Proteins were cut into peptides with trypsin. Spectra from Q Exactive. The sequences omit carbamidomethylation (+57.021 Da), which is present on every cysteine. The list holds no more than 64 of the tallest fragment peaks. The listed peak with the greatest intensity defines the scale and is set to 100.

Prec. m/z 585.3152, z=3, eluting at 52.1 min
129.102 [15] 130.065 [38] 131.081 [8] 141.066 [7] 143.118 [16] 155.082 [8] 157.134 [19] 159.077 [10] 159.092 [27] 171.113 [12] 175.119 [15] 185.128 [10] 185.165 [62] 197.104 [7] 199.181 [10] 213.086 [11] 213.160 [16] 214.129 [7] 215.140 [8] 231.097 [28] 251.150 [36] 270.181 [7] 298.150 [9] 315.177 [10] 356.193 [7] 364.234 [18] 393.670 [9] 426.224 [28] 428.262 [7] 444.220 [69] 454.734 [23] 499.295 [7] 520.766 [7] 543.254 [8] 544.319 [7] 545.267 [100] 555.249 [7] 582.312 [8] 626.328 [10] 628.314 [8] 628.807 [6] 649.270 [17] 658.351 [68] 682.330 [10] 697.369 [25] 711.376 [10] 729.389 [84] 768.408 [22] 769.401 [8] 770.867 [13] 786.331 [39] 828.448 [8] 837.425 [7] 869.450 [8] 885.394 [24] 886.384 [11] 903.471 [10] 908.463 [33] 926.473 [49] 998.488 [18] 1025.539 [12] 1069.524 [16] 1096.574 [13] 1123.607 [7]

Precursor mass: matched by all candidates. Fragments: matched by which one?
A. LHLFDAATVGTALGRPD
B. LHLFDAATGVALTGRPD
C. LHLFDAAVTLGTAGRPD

B, that is, LHLFDAATGVALTGRPD.

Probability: 99%
Fragment annotation: 131.081 [internal TG-CO]; 141.066 [internal TG-H2O]; 143.118 [internal VA-CO]; 157.134 [internal AL-CO]; 159.077 [internal TG]; 171.113 [internal VA]; 185.128 [internal AL]; 213.086 [y2-H2O]; 214.129 [internal GR]; 215.140 [internal LT]; 231.097 [y2]; 251.150 [b2]; 315.177 [internal TGR]; 356.193 [y7-H2O++]; 364.234 [b3]; 426.224 [b8-H2O++]; 428.262 [internal LTGR]; 444.220 [y4]; 454.734 [b9-H2O++]; 520.766 [y11-NH3++]; 545.267 [y5]; 626.328 [b5]; 658.351 [y6]; 697.369 [b6]; 711.376 [y7-H2O]; 729.389 [y7]; 768.408 [b7]; 869.450 [b8]; 908.463 [b9-H2O]; 926.473 [b9]; 1025.539 [b10]; 1096.574 [b11]